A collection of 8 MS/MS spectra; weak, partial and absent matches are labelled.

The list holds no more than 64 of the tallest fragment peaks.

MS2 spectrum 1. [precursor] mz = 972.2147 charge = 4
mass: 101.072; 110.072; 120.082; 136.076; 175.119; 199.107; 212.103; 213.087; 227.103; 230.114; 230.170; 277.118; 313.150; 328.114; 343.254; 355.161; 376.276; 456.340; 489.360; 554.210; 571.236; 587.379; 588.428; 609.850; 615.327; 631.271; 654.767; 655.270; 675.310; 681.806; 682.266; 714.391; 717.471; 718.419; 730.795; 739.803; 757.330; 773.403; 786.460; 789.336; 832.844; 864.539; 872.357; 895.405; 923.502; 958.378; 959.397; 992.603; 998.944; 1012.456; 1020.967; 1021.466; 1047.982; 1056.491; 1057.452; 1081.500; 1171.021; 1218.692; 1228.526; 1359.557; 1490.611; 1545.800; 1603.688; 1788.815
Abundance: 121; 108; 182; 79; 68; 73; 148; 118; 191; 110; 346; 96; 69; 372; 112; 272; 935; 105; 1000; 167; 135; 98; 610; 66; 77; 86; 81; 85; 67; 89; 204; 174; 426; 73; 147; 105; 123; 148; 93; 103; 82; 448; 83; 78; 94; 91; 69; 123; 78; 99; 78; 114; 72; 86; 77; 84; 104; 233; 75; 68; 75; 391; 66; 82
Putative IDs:
- [TMT6plex]-RC[Carbamidomethyl]S[Phospho]VTS[Phospho]VESTVSSGTQTAIPDDPEQFEVIK[TMT6plex], weak, 40%
- [TMT6plex]-RC[Carbamidomethyl]S[Phospho]VT[Phospho]SVESTVSSGTQTAIPDDPEQFEVIK[TMT6plex], very weak, 25%
The peaks do not settle the modification site.
Fragment ions (top candidate): 101.072 imm(Q), 120.082 imm(F), 199.107 int PE-CO, 212.103 int TQ-H2O, 213.087 int PD, 227.103 int PE, 230.114 int TQ, 230.170 cleaved tag, 277.118 int FE, 328.114 int PDD, 355.161 int PEQ, 376.276 y1, 489.360 y2, 554.210 int PDDPE, 588.428 y3, 609.850 y8++, 615.327 b3-H3PO4, 631.271 int PEQFE, 654.767 b8++, 655.270 b8++ isotope, 682.266 int PDDPEQ, 714.391 b4-H3PO4, 717.471 y4, 739.803 b10-H2O++, 773.403 y11++, 789.336 b11-H2O++, 832.844 b12-H2O++, 864.539 y5, 895.405 b5-H2O, 992.603 y6, 1081.500 b7-H3PO4, 1171.021 b19++, 1218.692 y8, 1545.800 y11

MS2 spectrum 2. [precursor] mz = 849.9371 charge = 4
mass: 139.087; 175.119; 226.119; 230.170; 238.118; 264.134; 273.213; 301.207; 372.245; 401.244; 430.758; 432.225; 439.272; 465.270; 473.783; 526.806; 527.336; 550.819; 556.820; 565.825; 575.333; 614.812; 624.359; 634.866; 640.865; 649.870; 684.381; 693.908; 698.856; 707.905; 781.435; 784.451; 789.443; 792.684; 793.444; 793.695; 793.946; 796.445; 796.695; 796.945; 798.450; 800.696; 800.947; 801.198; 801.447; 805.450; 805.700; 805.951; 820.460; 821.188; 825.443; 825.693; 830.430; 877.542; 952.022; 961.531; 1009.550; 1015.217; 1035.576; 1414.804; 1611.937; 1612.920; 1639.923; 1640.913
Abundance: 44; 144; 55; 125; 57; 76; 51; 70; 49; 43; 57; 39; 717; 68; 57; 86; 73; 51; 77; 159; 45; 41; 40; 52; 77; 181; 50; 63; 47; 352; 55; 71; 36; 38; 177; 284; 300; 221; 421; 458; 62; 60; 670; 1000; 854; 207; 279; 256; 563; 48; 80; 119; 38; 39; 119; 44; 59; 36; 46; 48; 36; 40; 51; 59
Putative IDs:
- [TMT6plex]-AATATRPPGPPPAPQPPS[Phospho]PAPSS[Phospho]PPRPALAR, strong, 85%
Fragment ions: 175.119 y1, 230.170 cleaved tag, 273.213 a1, 301.207 b1, 372.245 b2, 401.244 b6++, 430.758 y8-NH3++, 439.272 y8++, 473.783 y9-H3PO4++, 526.806 b9++, 527.336 y5, 565.825 y11-H3PO4++, 575.333 b10++, 614.812 y11++, 649.870 y13-H3PO4++, 698.856 y13++, 707.905 b13++, 784.451 b6-NH3, 820.460 b15++, 825.443 parent-H3PO4++++, 825.693 parent-H3PO4++++ isotope, 830.430 y16-H3PO4++, 877.542 y8, 952.022 b18-H3PO4++, 1035.576 b9-NH3, 1414.804 b13, 1639.923 b15, 1640.913 b15 isotope

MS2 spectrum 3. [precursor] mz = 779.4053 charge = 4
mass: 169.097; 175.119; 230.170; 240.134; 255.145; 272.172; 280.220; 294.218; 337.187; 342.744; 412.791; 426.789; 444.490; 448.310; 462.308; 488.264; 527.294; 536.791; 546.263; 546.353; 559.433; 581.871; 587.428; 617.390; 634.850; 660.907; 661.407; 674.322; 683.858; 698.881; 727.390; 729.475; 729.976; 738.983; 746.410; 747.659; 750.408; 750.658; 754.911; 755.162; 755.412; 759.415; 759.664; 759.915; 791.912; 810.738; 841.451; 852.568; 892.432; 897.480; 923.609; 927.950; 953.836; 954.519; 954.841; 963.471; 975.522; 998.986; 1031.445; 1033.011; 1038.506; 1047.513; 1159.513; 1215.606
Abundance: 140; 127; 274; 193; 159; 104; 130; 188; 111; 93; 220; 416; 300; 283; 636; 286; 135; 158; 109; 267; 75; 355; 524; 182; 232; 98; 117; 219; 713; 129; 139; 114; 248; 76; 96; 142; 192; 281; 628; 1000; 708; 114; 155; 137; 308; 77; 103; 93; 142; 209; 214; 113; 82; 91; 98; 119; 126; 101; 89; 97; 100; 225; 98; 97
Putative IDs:
- [TMT6plex]-K[TMT6plex]PPAAPAAASSSSS[Phospho]PSERPAEQVTPR, moderate, 65%
- [TMT6plex]-K[TMT6plex]PPAAPAAASS[Phospho]SSSPSERPAEQVTPR, very weak, 10%
- [TMT6plex]-K[TMT6plex]PPAAPAAASSSS[Phospho]SPSERPAEQVTPR, very weak, 10%
- [TMT6plex]-K[TMT6plex]PPAAPAAASSS[Phospho]SSPSERPAEQVTPR, very weak, 10%
The peaks do not settle the modification site.
Fragment ions (top candidate): 169.097 int PA, 175.119 y1, 230.170 cleaved tag, 240.134 int PAA, 255.145 y2-NH3, 272.172 y2, 294.218 b1++, 337.187 int PPAA, 342.744 b2++, 426.789 b4++, 462.308 b5++, 527.294 y9++, 546.353 b7++, 559.433 a1, 581.871 b8++, 587.428 b1, 617.390 b9++, 660.907 b10++, 661.407 b10++ isotope, 683.858 y12++, 754.911 parent-H3PO4++++, 755.162 parent-H3PO4++++ isotope, 755.412 parent-H3PO4++++ 2nd isotope, 852.568 b4, 892.432 y17-H3PO4++, 897.480 y8, 923.609 b5, 927.950 y18-H3PO4++, 963.471 y19-H3PO4++, 998.986 y20-H3PO4++, 1047.513 y21-H3PO4++, 1215.606 y25-H3PO4++

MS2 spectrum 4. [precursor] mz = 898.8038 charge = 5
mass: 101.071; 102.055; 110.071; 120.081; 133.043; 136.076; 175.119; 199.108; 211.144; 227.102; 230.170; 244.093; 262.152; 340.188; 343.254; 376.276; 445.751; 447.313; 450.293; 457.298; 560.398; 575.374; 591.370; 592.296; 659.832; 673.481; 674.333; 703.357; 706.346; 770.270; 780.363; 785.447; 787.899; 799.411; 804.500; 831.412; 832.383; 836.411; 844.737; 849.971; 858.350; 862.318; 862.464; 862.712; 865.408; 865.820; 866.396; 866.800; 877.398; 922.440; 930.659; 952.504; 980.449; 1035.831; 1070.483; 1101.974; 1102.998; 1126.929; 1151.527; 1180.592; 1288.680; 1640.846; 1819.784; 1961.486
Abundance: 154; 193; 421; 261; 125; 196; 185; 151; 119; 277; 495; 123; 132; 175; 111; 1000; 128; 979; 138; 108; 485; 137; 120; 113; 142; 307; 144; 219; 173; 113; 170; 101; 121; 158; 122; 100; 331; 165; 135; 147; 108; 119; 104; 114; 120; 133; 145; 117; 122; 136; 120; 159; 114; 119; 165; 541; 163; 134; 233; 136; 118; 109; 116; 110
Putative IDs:
- [TMT6plex]-IDEPDTPYHNM[Oxidation]IGDDEDVC[Carbamidomethyl]SDSEGNEVMT[Phospho]PEILAK[TMT6plex], weak, 55%
- [TMT6plex]-IDEPDTPYHNM[Oxidation]IGDDEDVC[Carbamidomethyl]SDS[Phospho]EGNEVMTPEILAK[TMT6plex], very weak, 15%
- [TMT6plex]-IDEPDTPYHNM[Oxidation]IGDDEDVC[Carbamidomethyl]S[Phospho]DSEGNEVMTPEILAK[TMT6plex], very weak, 15%
The peaks do not settle the modification site.
Fragment ions (top candidate): 102.055 imm(E), 110.071 imm(H), 133.043 imm(C(cam)), 136.076 imm(Y), 199.108 int TP, 227.102 int EP, 230.170 cleaved tag, 244.093 int NE, 340.188 int PEI, 343.254 b1, 376.276 y1, 447.313 y2, 450.293 y6++, 560.398 y3, 673.481 y4, 706.346 b10++, 799.411 b5, 836.411 b12++, 922.440 b14++, 1101.974 b17++, 1151.527 b18++

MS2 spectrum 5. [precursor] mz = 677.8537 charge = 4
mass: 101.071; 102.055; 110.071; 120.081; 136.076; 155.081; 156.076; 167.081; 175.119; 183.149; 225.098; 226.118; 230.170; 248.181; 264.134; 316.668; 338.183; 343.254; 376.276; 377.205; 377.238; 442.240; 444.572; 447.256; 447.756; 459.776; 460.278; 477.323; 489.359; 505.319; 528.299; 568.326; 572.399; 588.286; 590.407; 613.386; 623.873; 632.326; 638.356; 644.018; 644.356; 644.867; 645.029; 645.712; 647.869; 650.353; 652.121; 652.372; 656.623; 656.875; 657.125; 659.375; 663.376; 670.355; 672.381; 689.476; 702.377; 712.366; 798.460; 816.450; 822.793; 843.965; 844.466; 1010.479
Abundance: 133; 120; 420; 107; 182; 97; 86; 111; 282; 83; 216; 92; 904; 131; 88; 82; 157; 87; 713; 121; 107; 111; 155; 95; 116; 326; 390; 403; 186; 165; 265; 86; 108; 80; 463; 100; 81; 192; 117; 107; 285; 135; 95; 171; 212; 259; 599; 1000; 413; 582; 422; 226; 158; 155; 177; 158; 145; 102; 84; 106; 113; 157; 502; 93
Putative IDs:
- [TMT6plex]-M[Oxidation]PGTPGTGGRLS[Phospho]PENNQVLTK[TMT6plex], moderate, 75%
- [TMT6plex]-M[Oxidation]PGTPGT[Phospho]GGRLSPENNQVLTK[TMT6plex], very weak, 15%
The peaks do not settle the modification site.
Fragment ions (top candidate): 101.071 imm(Q), 102.055 imm(E), 230.170 cleaved tag, 376.276 y1, 377.205 b1, 477.323 y2, 568.326 b4-CH4SO, 572.399 y3-H2O, 590.407 y3, 632.326 b4, 670.355 b12-H3PO4++, 689.476 y4

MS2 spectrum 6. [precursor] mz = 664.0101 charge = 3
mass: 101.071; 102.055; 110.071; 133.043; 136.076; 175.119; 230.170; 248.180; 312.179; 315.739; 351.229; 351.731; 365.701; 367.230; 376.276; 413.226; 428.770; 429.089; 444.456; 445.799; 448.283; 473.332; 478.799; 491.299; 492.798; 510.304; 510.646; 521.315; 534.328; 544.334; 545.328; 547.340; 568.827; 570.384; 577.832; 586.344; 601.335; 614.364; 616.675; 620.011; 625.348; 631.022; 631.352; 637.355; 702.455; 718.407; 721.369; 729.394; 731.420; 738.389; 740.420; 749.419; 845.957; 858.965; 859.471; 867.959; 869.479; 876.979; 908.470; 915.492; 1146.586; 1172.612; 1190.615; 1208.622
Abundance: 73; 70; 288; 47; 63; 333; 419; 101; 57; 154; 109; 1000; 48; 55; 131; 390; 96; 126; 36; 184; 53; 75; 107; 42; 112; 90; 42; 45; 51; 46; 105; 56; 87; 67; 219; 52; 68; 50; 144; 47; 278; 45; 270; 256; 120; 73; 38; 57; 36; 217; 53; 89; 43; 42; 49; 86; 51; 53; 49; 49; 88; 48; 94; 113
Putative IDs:
- [TMT6plex]-K[TMT6plex]DPGQTS[Phospho]PLDTHR, strong, 95%
Fragment ions: 101.071 imm(Q), 110.071 imm(H), 175.119 y1, 230.170 cleaved tag, 312.179 y2, 351.731 b2++, 413.226 y3, 428.770 b4++, 492.798 b5++, 577.832 b7-H3PO4++, 631.352 parent-H3PO4+++, 702.455 b2, 721.369 y6-NH3, 738.389 y6, 740.420 b10-H3PO4++, 859.471 b12-H3PO4++

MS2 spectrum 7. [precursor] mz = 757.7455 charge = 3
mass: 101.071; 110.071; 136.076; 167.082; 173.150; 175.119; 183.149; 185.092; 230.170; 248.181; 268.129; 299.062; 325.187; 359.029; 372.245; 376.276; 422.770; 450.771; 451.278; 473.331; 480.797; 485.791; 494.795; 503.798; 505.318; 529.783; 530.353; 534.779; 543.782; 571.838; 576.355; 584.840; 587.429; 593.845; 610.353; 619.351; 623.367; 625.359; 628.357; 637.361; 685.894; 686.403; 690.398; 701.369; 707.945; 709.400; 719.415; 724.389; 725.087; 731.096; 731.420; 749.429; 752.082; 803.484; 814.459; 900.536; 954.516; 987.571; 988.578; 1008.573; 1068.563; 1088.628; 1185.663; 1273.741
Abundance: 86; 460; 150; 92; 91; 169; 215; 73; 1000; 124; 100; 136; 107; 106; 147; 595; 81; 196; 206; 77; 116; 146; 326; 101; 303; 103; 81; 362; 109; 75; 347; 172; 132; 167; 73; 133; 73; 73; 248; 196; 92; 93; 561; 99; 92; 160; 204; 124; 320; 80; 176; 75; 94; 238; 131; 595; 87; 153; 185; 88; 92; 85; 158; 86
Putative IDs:
- [TMT6plex]-K[TMT6plex]SS[Phospho]TGSPTSPINAEK[TMT6plex], moderate, 75%
- [TMT6plex]-K[TMT6plex]S[Phospho]STGSPTSPINAEK[TMT6plex], very weak, 20%
The peaks do not settle the modification site.
Fragment ions (top candidate): 167.082 int SP-H2O, 185.092 int SP, 230.170 cleaved tag, 325.187 int PIN, 372.245 b3-H3PO4++, 376.276 y1, 422.770 b4-H3PO4++, 450.771 y6++, 451.278 b5-H3PO4++, 494.795 b6-H3PO4++, 505.318 y2, 534.779 b6-H2O++, 543.782 b6++, 576.355 y3, 587.429 b1, 593.845 b8-H3PO4++, 637.361 b9-H3PO4++, 685.894 b10-H3PO4++, 690.398 y4, 725.087 parent-H3PO4+++, 803.484 y5, 900.536 y6, 987.571 y7, 988.578 b6-H3PO4, 1185.663 y9

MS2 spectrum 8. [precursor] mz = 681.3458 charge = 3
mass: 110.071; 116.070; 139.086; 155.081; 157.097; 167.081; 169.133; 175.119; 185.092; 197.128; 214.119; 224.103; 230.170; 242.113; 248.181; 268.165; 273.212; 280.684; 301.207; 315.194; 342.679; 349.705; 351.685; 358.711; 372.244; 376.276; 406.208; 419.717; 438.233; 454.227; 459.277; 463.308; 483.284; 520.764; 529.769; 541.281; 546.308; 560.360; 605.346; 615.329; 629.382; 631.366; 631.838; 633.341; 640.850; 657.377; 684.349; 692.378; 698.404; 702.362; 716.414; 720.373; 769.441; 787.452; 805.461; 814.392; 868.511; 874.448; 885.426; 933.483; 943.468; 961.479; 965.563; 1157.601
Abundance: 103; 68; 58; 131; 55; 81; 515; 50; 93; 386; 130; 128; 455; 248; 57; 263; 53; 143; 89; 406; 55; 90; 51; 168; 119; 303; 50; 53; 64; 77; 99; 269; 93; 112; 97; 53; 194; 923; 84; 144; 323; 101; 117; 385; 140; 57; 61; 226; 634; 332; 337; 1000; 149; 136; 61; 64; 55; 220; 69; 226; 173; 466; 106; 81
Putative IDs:
- [TMT6plex]-AASSSSPGSPVASS[Phospho]PSK[TMT6plex], very strong, 98%
Fragment ions: 155.081 int PG, 157.097 int SP-CO, 167.081 int SP-H2O, 169.133 int PV-CO, 185.092 int SP, 197.128 int PV, 224.103 int SPG-H2O, 230.170 cleaved tag, 242.113 int SPG, 268.165 int PVA, 273.212 a1, 280.684 y3++, 301.207 b1, 315.194 y4-H3PO4++, 358.711 y5-H3PO4++, 372.244 b2, 376.276 y1, 438.233 int PGSPV, 459.277 b3, 463.308 y2, 541.281 y8++, 546.308 b4, 560.360 y3, 605.346 a5, 615.329 b5-H2O, 629.382 y4-H3PO4, 633.341 b5, 692.378 a6, 702.362 b6-H2O, 716.414 y5-H3PO4, 720.373 b6, 787.452 y6-H3PO4, 814.392 y5, 874.448 b8, 885.426 y6, 933.483 a9, 943.468 b9-H2O, 961.479 b9, 1157.601 b11

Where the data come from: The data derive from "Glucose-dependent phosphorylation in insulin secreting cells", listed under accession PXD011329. The biological source of the sample is Rattus norvegicus. Protease for the digest: trypsin. Which instrument? LTQ Orbitrap Elite.